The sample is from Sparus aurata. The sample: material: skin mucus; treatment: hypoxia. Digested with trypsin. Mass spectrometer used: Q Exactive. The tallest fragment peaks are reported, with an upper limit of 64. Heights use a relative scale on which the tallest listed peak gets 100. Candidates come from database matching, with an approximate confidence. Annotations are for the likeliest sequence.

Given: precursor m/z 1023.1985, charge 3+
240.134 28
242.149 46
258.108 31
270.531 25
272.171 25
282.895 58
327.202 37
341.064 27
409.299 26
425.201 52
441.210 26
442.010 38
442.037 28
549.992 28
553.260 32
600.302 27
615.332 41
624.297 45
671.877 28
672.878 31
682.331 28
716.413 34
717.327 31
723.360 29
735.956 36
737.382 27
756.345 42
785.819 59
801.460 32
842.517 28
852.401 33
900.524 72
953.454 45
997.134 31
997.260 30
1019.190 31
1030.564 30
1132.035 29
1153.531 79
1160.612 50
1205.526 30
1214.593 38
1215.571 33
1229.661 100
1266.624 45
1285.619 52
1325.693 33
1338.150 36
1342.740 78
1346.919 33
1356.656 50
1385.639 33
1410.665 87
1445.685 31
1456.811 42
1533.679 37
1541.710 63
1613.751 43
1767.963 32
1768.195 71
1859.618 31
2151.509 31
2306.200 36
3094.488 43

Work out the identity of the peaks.
425.201 y3 +YDK; 553.260 y4 +Q; 624.297 y5 +A; 737.382 y6 +L; 852.401 y7 +D; 953.454 y8 +T; 1153.531 y10 +EA; 1266.624 y11 +I; 1410.665 y13 +GS; 1541.710 y14 +M; 801.460 b7; 900.524 b8 +V; 1229.661 b12; 615.332 b12++; 1342.740 b13 +I; 671.877 b13++; 242.149 int(AGI); 327.202 int(LVN)

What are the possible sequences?
FGRLDVLVNSAGILAMGSIEATDLAQYDK (99%)